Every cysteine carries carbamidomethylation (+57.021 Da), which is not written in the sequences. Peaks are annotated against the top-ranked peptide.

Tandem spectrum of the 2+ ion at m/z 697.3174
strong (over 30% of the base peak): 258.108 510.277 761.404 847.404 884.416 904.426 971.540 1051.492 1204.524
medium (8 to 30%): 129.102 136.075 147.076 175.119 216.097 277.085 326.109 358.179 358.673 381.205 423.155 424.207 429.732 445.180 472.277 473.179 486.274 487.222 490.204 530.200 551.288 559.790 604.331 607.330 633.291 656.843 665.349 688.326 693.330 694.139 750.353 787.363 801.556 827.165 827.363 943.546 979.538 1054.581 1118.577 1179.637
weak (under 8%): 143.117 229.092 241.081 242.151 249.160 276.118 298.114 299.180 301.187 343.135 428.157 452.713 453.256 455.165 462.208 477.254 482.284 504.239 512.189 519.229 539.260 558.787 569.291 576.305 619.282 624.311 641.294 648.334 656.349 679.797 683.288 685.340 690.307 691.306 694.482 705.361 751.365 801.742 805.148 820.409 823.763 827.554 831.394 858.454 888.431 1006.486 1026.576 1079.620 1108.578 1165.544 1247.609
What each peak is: 904.43 y9 | 847.40 y8 | 258.11 P[Oxidation]GS internal | 1051.49 y10 | 693.33 y6 | 326.11 b5-NH3 | 473.18 b6-NH3 | 530.20 b7-NH3 | 424.21 y8^2 | 175.12 y1 | 750.35 y7 | 490.20 b6 | 1165.54 y11 | 229.09 b4 | 343.14 b5 | 683.29 b9-H2O | 462.21 a6 | 452.71 y9^2
Suggested sequence: GGGGNFGPGP[Oxidation]GSNFR (confidence 60%); else something unlisted (confidence 40%)
Observed mass: 1392.620 Da

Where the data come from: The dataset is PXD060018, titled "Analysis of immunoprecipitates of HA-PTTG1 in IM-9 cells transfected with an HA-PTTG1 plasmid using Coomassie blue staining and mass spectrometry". This sample is of Homo sapiens origin. Sample details: strain: IM-9; material: cells; genotype: overexpression of HA-PTTG1; treatment: anti-HA immunoprecipitation (bait HA-PTTG1); extract: anti-HA agarose immunoprecipitate, SDS-PAGE gel bands. The enzyme used for digestion was trypsin. Precursors were fragmented using HCD; instrument: LTQ Orbitrap.